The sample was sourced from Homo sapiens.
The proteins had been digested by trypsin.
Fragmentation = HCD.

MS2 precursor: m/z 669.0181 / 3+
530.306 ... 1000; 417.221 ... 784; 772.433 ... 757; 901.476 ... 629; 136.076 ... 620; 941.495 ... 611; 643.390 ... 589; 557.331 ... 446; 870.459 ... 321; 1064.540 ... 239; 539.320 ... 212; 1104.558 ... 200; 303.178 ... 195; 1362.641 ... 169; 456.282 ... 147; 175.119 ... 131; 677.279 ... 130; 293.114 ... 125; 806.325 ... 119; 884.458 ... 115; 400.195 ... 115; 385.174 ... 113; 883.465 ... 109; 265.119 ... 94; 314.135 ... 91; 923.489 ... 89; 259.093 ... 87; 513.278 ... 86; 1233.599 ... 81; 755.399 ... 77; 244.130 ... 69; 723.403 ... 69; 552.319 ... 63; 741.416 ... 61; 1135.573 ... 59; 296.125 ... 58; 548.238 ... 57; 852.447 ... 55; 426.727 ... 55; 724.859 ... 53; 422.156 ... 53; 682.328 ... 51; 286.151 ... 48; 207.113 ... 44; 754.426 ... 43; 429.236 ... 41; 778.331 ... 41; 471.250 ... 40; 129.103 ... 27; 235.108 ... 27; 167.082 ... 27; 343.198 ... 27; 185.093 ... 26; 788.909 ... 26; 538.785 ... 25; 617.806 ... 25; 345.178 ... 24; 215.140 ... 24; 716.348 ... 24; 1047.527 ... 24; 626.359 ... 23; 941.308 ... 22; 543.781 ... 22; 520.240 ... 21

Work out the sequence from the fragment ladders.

Converting the precursor at m/z 669.0181 (3+) to neutral mass gives 2004.032 Da.

The y ions, taken from the C-terminus, build up from water plus a proton (19.018):
y1 175.119: +156.101 = R
y2 303.178: +128.059 = Q
y3 417.221: +114.043 = N
y4 530.306: +113.085 = L/I
y5 643.390: +113.084 = L/I
y6 772.433: +129.043 = E
y7 901.476: +129.043 = E
y8 1064.540: +163.064 = Y
y9 1135.573: +71.033 = A
The whole peptide (MH+) lies 869.47 above the last y ion, matching an unread stretch

b ions read from the N-terminal end; the starting point is a proton (1.007):
b2 244.130: +243.123 = possibly D + K, or R + S
b3 343.198: +99.068 = V
b4 456.282: +113.084 = L/I
b5 557.331: +101.049 = T
b7 741.416: +184.085 = possibly P + S
b8 870.459: +129.043 = E
b9 941.495: +71.036 = A
b10 1104.558: +163.063 = Y
b11 1233.599: +129.041 = E
b12 1362.641: +129.042 = E

These steps get as far as {243.123}VLT{184.085}EAYEELLNQR, leaving the gaps open. Mass does not tell L from I, so L stands for either.

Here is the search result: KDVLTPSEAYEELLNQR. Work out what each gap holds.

243.123: KD, 243.122 by calculation
184.085: PS, 184.085 by calculation
Peptide mass: 2004.016 Da (calculated).

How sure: 99%
What each peak is: y4 at 530.31 | y3 at 417.22 | y6 at 772.43 | y7 at 901.48 | imm Y at 136.08 | b9 at 941.50 | y5 at 643.39 | b5 at 557.33 | b8 at 870.46 | y8 at 1064.54 | b5-H2O at 539.32 | b10 at 1104.56 | y2 at 303.18 | b12 at 1362.64 | b4 at 456.28 | y1 at 175.12 | int PSEAYE at 677.28 | int YE at 293.11 | y7-NH3 at 884.46 | y3-NH3 at 400.20 | int PSEA at 385.17 | y7-H2O at 883.47 | int YE-CO at 265.12 | int PSE at 314.14 | b9-H2O at 923.49 | int EE at 259.09 | y4-NH3 at 513.28 | b11 at 1233.60 | y6-NH3 at 755.40 | b2 at 244.13 | b7-H2O at 723.40 | b7 at 741.42 | y9 at 1135.57 | int PSE-H2O at 296.13 | int PSEAY at 548.24 | b8-H2O at 852.45 | b8-H2O^2 at 426.73 | y12^2 at 724.86 | int YEE at 422.16 | y2-NH3 at 286.15 | int AY-CO at 207.11 | y6-H2O at 754.43 | int DVLT at 429.24 | b9^2 at 471.25 | int AY at 235.11 | int PS-H2O at 167.08 | b3 at 343.20 | int PS at 185.09 | int LT at 215.14 | y12-NH3^2 at 716.35 | y5-NH3 at 626.36 | b10-H2O^2 at 543.78